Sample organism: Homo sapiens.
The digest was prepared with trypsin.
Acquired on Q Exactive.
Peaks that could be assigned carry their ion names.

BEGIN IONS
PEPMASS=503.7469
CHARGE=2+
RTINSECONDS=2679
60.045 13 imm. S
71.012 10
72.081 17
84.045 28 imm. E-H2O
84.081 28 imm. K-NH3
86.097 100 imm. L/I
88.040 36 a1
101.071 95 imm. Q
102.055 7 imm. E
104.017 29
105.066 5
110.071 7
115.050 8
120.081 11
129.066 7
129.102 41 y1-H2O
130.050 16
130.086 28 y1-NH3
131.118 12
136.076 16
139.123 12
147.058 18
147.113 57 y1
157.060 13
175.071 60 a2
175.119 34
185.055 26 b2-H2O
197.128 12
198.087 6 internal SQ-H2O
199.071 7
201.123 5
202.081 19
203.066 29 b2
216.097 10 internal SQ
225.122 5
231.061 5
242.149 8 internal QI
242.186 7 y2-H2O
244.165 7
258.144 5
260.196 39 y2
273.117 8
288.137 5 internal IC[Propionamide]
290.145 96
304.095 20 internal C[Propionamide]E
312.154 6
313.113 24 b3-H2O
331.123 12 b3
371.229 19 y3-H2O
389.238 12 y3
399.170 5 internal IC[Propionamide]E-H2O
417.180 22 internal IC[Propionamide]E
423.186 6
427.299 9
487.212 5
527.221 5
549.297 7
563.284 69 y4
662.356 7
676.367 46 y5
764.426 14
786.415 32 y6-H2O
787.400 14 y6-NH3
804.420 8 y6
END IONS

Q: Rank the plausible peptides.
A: DSQIC[Propionamide]ELK
Posterior probability: 99%

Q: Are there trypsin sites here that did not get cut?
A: Missed cleavages: none.

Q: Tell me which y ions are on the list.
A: y1, y2, y3, y4, y5 and y6.

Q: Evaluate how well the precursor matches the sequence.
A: Error in ppm: -0.8 (calculated m/z 503.7473).

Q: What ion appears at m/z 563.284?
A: Peak at m/z 563.284, assigned y4: the last 4 residues (CELK), charge 1+.